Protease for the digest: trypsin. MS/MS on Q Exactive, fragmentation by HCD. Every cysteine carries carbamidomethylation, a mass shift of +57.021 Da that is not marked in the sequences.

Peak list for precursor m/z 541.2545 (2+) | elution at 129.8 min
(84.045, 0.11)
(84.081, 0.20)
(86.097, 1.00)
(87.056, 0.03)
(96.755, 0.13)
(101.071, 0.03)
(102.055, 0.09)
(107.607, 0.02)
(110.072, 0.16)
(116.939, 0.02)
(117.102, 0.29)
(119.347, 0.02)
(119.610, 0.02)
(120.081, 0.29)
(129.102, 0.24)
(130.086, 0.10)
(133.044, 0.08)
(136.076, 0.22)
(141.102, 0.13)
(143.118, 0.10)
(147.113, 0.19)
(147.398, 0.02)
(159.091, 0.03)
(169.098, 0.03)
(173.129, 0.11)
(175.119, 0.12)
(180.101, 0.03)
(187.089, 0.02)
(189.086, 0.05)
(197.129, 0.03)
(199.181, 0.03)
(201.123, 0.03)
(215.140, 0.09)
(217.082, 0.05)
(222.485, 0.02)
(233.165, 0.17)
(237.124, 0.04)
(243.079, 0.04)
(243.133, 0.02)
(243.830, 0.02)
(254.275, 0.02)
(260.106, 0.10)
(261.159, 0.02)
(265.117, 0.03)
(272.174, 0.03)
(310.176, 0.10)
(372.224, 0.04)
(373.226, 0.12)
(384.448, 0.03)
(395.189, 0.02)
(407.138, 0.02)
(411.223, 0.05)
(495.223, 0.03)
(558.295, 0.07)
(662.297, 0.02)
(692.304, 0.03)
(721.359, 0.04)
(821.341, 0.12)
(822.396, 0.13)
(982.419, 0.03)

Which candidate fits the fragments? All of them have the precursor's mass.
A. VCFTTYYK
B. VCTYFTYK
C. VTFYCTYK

Option B: VCTYFTYK. For the b and y ions, the match counts are 5 for A, 8 for B and 5 for C.

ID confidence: very high
Ion assignments: 147.113 is y1; 310.176 is y2; 411.223 is y3; 558.295 is y4; 721.359 is y5; 822.396 is y6; 982.419 is y7; 260.106 is b2; 129.102 is y1-18; 130.086 is y1-17; 84.081 is imm. K-17; 120.081 is imm. F; 133.044 is imm. C(cam); 136.076 is imm. Y